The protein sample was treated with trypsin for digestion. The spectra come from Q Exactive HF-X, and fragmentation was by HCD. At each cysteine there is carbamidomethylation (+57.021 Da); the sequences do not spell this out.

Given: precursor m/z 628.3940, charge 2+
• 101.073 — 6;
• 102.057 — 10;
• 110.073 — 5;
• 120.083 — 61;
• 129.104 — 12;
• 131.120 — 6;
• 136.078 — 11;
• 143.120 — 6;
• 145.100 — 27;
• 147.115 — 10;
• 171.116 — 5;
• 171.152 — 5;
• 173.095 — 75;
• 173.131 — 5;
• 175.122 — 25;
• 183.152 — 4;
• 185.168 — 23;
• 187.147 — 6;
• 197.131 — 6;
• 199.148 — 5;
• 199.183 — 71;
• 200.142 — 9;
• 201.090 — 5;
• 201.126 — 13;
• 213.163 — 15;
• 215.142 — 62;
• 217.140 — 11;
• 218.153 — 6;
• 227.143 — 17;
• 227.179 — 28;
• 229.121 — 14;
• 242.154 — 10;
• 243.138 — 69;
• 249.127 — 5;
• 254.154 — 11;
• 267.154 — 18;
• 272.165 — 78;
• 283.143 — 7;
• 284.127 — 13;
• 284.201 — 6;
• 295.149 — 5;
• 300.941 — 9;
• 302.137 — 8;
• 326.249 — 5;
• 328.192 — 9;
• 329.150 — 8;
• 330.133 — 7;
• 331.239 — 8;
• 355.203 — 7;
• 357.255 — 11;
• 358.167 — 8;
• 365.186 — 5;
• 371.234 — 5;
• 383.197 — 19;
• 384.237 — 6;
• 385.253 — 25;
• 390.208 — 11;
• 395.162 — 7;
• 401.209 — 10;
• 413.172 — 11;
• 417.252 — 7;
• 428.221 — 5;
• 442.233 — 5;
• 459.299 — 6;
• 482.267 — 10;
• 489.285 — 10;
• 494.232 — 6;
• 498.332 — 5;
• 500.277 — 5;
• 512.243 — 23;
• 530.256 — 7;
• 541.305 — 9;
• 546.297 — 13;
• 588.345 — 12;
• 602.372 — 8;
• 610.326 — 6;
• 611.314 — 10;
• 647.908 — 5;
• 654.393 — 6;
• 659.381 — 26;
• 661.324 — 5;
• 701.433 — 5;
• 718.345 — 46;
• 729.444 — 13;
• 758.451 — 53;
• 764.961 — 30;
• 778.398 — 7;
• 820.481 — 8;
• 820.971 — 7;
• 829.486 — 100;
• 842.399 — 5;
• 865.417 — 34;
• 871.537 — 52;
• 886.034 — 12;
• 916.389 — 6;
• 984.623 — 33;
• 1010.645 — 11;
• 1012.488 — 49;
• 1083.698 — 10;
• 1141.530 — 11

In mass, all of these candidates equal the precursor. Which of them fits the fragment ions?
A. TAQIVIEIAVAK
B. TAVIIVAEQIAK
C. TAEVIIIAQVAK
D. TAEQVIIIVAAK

Answer: B
Matches among the b and y ions: 4 for A, 13 for B, 6 for C and 5 for D.

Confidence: high, 99%
Ion assignments: 101.073 = imm. Q; 102.057 = imm. E; 129.104 = y1-H2O; 145.100 = a2; 147.115 = y1; 173.095 = b2; 200.142 = y2-H2O; 201.126 = y2-NH3; 218.153 = y2; 254.154 = b3-H2O; 272.165 = b3; 284.201 = AVI internal; 326.249 = VII internal; 329.150 = AEQ internal; 331.239 = y3; 357.255 = a4; 385.253 = b4; 428.221 = VAEQ internal; 442.233 = AEQI internal; 459.299 = y4; 498.332 = b5; 588.345 = y5; 659.381 = y6; 758.451 = y7; 871.537 = y8; 984.623 = y9; 1083.698 = y10
Apparently also in the isolation window: IEFFGDEIER (2+), giving 175.122 = y1; 243.138 = b2; 390.208 = b3; 417.252 = y3; 546.297 = y4; 661.324 = y5; 718.345 = y6; 865.417 = y7; 1012.488 = y8; 1141.530 = y9